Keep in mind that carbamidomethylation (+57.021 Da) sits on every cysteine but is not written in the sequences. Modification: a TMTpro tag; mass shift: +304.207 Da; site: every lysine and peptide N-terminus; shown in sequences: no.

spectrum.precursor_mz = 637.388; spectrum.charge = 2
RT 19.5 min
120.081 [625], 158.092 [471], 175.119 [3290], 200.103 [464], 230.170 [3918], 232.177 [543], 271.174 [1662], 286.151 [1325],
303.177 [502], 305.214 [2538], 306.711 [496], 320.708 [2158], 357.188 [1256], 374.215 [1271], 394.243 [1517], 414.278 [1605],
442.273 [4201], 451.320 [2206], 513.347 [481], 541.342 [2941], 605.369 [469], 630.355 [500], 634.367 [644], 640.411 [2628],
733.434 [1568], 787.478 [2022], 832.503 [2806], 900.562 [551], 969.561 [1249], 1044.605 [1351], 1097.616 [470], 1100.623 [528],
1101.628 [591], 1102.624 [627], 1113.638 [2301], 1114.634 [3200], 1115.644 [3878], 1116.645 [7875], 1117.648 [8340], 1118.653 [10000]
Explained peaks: 120.081 (F immonium) | 158.092 (y1-17) | 175.119 (y1) | 286.151 (y2-17) | 303.177 (y2) | 305.214 (cleaved tag) | 357.188 (y3-17) | 374.215 (y3) | 394.243 (b4^2) | 414.278 (a1) | 442.273 (b1) | 513.347 (a2) | 541.342 (b2) | 634.367 (y5) | 640.411 (b3) | 733.434 (y6) | 787.478 (b4) | 832.503 (y7) | 900.562 (b5)
Putative IDs:
1. HVVFIAQR (99%)
Chemical formula: C53[13C]7H97N15[15N]2O13; Intensity explained: 38%; Bonds covered: 7 of 7; From protein: Small ribosomal subunit protein eS7 (Rps7, P62082); Protein positions: 91-98; Observed mass: 1272.761 Da; Order not shown by the fragments: none

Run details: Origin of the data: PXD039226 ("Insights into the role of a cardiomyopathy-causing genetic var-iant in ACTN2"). Source organism: Mus musculus. The study asks how the cardiomyopathy-causing Actn2 p.Met228Thr missense variant affects the developing heart, using homozygous mouse embryos, which die before birth. Ventricles from wild-type and homozygous E15.5 embryos (6 per group) were compared by TMT-labelled quantitative proteomics, multiplexed in a single run. Recorded for this sample: strain: C57BL/6J; material: embryonic heart ventricle; time: embryonic day 15.5; multiplexed genotypes: wild type and homozygous Actn2 p.Met228Thr (6 each). The proteins underwent trypsin digestion. Instrument used: Q Exactive HF.